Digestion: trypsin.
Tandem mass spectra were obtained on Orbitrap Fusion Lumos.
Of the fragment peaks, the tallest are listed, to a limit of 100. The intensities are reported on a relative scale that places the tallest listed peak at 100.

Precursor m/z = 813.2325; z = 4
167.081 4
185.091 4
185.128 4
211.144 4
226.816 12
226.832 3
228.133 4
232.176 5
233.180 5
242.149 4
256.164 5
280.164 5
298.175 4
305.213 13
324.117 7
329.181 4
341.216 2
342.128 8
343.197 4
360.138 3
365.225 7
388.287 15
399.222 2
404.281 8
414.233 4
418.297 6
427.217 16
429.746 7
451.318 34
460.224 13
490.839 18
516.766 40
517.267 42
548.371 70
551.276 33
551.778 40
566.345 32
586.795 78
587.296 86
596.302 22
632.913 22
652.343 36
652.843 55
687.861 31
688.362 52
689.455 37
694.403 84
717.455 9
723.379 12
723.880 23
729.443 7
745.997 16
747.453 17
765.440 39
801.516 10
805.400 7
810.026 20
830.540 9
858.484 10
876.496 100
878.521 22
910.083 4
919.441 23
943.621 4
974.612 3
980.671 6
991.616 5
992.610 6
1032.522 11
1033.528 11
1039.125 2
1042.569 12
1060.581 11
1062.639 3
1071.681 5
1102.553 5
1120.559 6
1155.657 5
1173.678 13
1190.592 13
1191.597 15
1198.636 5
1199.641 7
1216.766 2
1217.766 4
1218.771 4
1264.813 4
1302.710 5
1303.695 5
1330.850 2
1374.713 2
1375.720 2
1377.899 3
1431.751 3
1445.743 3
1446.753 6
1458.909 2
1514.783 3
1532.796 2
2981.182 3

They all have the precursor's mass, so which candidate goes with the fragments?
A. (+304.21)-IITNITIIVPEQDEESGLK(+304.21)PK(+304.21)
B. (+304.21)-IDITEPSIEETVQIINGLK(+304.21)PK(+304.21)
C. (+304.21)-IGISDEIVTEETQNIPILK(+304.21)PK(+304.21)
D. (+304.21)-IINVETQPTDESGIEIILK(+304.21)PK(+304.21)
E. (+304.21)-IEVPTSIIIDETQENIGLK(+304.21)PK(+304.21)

Option B: (+304.21)-IDITEPSIEETVQIINGLK(+304.21)PK(+304.21). Matched b and y ions per candidate: 5 for A, 20 for B, 5 for C, 6 for D and 7 for E.

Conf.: 99%
Fragment annotation: 876.496 b5, 548.371 y2, 689.455 y7++, 451.318 y1, 632.913 y6++, 810.026 y9++, 490.839 y3++, 747.453 b4, 427.217 int. EPSI, 745.997 y8++, 305.213 whole tag, 1042.569 b7-H2O, 1060.581 b7, 801.516 y9-NH3++, 858.484 b5-H2O, 717.455 int. NGLK(+304.21), 342.128 int. EET-H2O, 729.443 b4-H2O, 980.671 y3, 418.297 b1, 1302.710 b9, 1155.657 b8-H2O, 280.164 int. PSI-H2O, 1264.813 y6, 910.083 y11++, 329.181 int. TVQ, 298.175 int. PSI, 974.612 y12++, 360.138 int. EET, 1514.783 b11-H2O, 1431.751 b10, 1377.899 y7, 1039.125 y13++, 341.216 int. VQI, 1532.796 b11
Further peaks fit a co-eluting peptide: (+304.21)-VGDNDNLSALAAILAGADK(+304.21), 3+, precursor 812.79. Ions: 566.345 y2, 694.403 y4, 765.440 y5, 805.400 b5, 878.521 y6, 919.441 b6, 1032.522 b7, 1062.639 y8, 1190.592 b9, 1374.713 b11, 1445.743 b12